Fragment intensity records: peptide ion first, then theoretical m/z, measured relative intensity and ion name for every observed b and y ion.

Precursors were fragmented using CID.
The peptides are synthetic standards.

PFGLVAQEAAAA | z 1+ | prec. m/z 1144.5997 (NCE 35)
415.234,2 b4
514.302,6 b5
585.340,8 b6
631.305,1 y7
713.398,10 b7
842.441,15 b8
913.478,24 b9
984.515,51 b10
1055.552,100 b11

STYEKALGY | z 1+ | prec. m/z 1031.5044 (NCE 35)
481.193,13 b4
551.319,7 y5
609.288,13 b5
680.325,46 b6
793.409,100 b7
843.425,6 y7
850.430,44 b8

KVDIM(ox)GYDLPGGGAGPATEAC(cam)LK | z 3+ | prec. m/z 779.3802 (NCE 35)
343.198,1 b3
396.700,2 y7++
420.228,3 y3
445.226,26 y8++
456.282,2 b4
469.718,2 b8++
473.737,21 y9++
491.265,9 y4
509.255,9 y10++
526.260,4 b9++
537.766,10 y11++
566.277,4 y12++
574.786,2 b10++
594.788,3 y13++
603.317,5 b5
620.307,11 y5
631.808,6 b12++
643.314,100 y14++
660.339,13 b6
695.837,54 b14++
699.856,6 y15++
721.355,20 y6
724.348,66 b15++
757.369,11 y16++
792.392,4 y7
808.393,9 b17++
823.402,5 b7
838.901,3 y17++
858.917,6 b18++
867.412,7 y18++
889.445,56 y8
923.438,11 b19++
938.429,8 b8
940.930,3 y19++
946.466,42 y9
958.957,3 b20++
997.471,5 y20++
1017.503,8 y10
1038.972,2 b21++
1051.513,44 b9
1054.985,7 y21++
1074.525,6 y11
1095.514,11 b22++
1104.519,2 y22++
1131.546,3 y12
1188.568,4 y13
1205.587,3 b11
1262.609,3 b12
1285.620,5 y14
1319.630,3 b13
1390.667,9 b14
1447.689,7 b15

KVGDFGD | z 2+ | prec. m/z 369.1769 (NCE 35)
134.045,34 y1
191.066,26 y2
228.171,37 b2
285.192,8 b3
302.658,10 b6++
338.135,25 y3
400.219,26 b4
453.162,8 y4
510.183,61 y5
547.287,44 b5
604.309,100 b6
609.251,3 y6

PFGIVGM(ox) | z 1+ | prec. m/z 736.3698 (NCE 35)
223.075,4 y2
245.128,8 b2
302.150,24 b3
322.143,18 y3
415.234,69 b4
435.227,4 y4
492.249,11 y5
514.302,100 b5
571.324,45 b6
639.317,5 y6

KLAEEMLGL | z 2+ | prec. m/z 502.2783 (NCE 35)
189.123,41 y2
242.186,4 b2
302.207,20 y3
313.223,7 b3
351.678,2 b6++
408.220,4 b7++
433.248,17 y4
436.731,15 b8++
442.266,24 b4
562.291,17 y5
571.309,19 b5
691.333,7 y6
702.349,32 b6
762.370,6 y7
815.433,100 b7
872.455,43 b8

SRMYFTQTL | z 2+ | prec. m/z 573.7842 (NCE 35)
233.150,26 y2
244.140,5 b2
343.160,8 b5++
361.208,8 y3
375.181,3 b3
457.713,5 b7++
462.256,23 y4
508.237,100 b8++
538.244,21 b4
609.324,13 y5
685.313,44 b5
786.360,21 b6
903.428,8 y7
914.419,56 b7
1015.467,13 b8

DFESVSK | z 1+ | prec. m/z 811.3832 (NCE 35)
234.145,7 y2
263.103,26 b2
333.213,15 y3
392.145,24 b3
420.245,54 y4
479.177,28 b4
549.288,21 y5
578.246,11 b5
665.278,18 b6
696.356,100 y6

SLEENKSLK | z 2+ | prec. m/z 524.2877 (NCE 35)
201.123,21 b2
260.197,6 y2
295.187,1 y5++
330.166,7 b3
347.229,17 y3
359.708,1 y6++
394.693,1 b7++
424.230,50 y7++
451.235,3 b8++
459.209,7 b4
475.324,9 y4
480.772,16 y8++
573.251,5 b5
589.367,23 y5
701.346,12 b6
718.409,43 y6
788.378,7 b7
847.452,100 y7
901.463,22 b8

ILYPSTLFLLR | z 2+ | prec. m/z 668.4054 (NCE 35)
227.175,12 b2
288.203,1 y2
390.239,17 b3
401.287,1 y3
473.790,9 y8++
548.355,4 y4
555.321,100 y9++
611.863,1 y10++
661.440,2 y5
762.487,1 y6
788.455,2 b7
849.519,2 y7
946.572,87 y8
1109.635,32 y9
1161.692,1 b10

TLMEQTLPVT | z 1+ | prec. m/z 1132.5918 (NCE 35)
429.271,2 y4
475.222,1 b4
603.281,9 b5
658.377,1 y6
704.328,8 b6
787.420,2 y7
817.412,100 b7
914.465,2 b8
1013.534,22 b9

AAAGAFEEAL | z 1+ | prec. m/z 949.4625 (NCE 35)
342.177,2 b5
461.224,2 y4
489.246,8 b6
608.293,5 y5
618.288,13 b7
736.351,4 y7
747.331,56 b8
807.388,14 y8
818.368,100 b9

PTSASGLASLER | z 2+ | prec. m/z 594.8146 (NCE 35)
175.119,3 y1
199.108,17 b2
286.140,6 b3
304.162,9 y2
357.177,14 b4
416.730,9 y8++
417.246,14 y3
444.209,20 b5
495.764,11 y10++
501.230,11 b6
504.278,40 y4
546.288,23 y11++
575.315,100 y5
614.314,14 b7
685.352,29 b8
688.399,20 y6
745.420,77 y7
772.384,11 b9
832.452,63 y8
903.489,23 y9
990.521,83 y10
1014.510,6 b11
1091.569,17 y11